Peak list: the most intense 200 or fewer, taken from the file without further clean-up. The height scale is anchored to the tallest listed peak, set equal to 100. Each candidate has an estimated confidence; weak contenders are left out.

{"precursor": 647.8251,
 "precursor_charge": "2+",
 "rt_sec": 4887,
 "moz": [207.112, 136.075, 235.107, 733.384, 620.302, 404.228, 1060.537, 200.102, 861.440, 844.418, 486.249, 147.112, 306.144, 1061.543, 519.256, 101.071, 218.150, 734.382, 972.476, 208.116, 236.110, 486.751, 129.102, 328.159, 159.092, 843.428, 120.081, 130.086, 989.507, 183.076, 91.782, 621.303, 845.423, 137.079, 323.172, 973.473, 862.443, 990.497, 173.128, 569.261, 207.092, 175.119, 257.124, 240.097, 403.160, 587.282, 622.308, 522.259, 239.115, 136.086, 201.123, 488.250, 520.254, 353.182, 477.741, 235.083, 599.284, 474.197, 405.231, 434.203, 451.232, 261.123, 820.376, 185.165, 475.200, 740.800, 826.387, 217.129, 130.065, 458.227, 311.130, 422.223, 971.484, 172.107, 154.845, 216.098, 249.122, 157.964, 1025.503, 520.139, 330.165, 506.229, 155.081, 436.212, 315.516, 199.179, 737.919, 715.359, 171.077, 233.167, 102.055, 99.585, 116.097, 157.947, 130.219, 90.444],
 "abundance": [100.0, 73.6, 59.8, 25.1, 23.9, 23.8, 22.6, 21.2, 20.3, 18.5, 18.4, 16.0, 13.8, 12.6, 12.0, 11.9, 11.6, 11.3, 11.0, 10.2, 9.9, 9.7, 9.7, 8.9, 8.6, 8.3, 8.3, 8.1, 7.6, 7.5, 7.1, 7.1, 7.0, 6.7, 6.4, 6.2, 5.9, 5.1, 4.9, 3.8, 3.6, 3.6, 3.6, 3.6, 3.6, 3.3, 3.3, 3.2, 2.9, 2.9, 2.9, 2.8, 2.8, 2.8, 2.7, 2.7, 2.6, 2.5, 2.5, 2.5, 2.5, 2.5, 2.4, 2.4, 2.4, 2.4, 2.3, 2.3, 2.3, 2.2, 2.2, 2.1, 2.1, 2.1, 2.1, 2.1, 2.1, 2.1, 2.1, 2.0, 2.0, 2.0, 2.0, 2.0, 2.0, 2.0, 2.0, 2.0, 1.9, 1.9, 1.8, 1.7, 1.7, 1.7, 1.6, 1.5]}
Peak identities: 147.112 y(1) +K, 218.150 y(2) +A, 404.228 y(3) +W, 519.256 y(4) +D, 620.302 y(5) +T, 733.384 y(6) +L, 861.440 y(7) +Q, 989.507 y(8) +Q, 1060.537 y(9) +A, 235.107 b(2) +AY, 306.144 b(3) +A, 434.203 b(4) +Q, 129.102 y(1)-H2O, 130.086 y(1)-NH3, 201.123 y(2)-NH3, 843.428 y(7)-H2O, 844.418 y(7)-NH3, 422.223 y(7)-H2O^2, 971.484 y(8)-H2O, 972.476 y(8)-NH3, 486.249 y(8)-H2O^2, 522.259 y(9)-NH3^2, 207.112 a(2), 172.107 internal-AQ-CO, 200.102 internal-AQ, 257.124 internal-QQ, 328.159 internal-AQQ, 330.165 internal-LTD, 403.160 internal-TDW, 458.227 internal-QLTD, 474.197 internal-TDWA, 101.071 imm Q, 136.075 imm Y, 159.092 imm W, 137.079 imm Y+i, 208.116 a(2)+i, 236.110 b(2)+i, 405.231 y(3)+i, 486.751 y(8)-H2O^2+i, 621.303 y(5)+i, 622.308 y(5)+2i, 734.382 y(6)+i, 845.423 y(7)-NH3+i, 862.443 y(7)+i, 973.473 y(8)-NH3+i, 1061.543 y(9)+i
Best match: AYAQQLTDWAK
Certainty: confident
Formula: C59H87N15O18 | Theoretical neutral mass: 1293.6354 Da | Precursor mass error: +0.2 ppm | Share of listed intensity explained: 82% | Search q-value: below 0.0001 | Protein match: Protein kinase C and casein kinase substrate in neurons protein 1 (Pacsin1, Q61644) | Position in protein: 52-62 | Precursor neutral mass: 1293.636 Da

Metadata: The specimen is from Mus musculus. Frozen retinas ground in liquid nitrogen, lysed in SDC buffer, reduced with TCEP, alkylated with chloroacetamide, digested with Lys-C and trypsin, desalted on C18; label-free DDA LC-MS/MS on Q Exactive, MaxQuant/MaxLFQ quantification. Recorded for this sample: material: retina; genotype: Pde6b rd10 homozygous; health: retinitis pigmentosa model; time: postnatal day 38; setting: dark rearing to postnatal day 28, then cyclic light rearing for 9 days; sex: male. Proteins were subjected to digestion with trypsin. Instrument used: Q Exactive. Fragmentation used: HCD.